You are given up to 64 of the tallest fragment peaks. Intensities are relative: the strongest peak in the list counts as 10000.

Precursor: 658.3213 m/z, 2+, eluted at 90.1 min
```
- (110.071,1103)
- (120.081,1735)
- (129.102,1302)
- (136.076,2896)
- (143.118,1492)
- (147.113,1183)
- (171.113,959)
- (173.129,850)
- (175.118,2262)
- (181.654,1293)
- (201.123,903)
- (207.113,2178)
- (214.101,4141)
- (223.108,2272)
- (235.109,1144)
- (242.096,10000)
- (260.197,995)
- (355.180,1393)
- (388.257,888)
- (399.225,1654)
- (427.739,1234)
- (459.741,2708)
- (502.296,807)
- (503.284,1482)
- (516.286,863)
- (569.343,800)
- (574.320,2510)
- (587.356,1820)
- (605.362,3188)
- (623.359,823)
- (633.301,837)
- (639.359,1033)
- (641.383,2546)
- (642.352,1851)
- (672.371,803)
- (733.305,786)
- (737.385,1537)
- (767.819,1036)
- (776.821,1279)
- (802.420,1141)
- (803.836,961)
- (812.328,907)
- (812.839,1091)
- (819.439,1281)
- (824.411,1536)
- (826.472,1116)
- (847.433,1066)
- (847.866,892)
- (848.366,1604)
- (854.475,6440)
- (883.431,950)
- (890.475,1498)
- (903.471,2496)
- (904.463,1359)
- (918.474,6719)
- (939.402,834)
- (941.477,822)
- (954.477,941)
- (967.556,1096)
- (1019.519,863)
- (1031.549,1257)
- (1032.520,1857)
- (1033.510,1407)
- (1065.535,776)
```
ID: SYFATLMTPER
Confidence: 0.99
Formula: C59H90N14O18S
Bonds covered: 5 of 10
Protein: Acyl-CoA dehydrogenase FadE26 (fadE26, I6YCA3)
Peaks accounted for: y(1) = 175.118, y(5) = 633.301, y(7) = 847.433, y(8) = 918.474, y(8)++ = 459.741, y(9) = 1065.535, a(2) = 223.108, imm. F = 120.081, imm. Y = 136.076
Looks chimeric with: GLLETYHDVLR/2 at m/z 658.36, with b(2) = 171.113, y(4) = 502.296, y(5) = 639.359, y(6) = 802.420, y(7) = 903.471

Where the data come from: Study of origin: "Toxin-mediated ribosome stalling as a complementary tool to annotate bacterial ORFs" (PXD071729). The sample was prepared from Mycobacterium tuberculosis H37Rv. Cultures induced with anhydrotetracycline 36 h, labelled with azidohomoalanine 12 h; newly synthesized proteins captured on alkyne click-chemistry resin, on-column trypsin digestion; label-free LC-MS/MS on Orbitrap Eclipse. The peptides result from digestion with trypsin. The data come from Orbitrap Eclipse.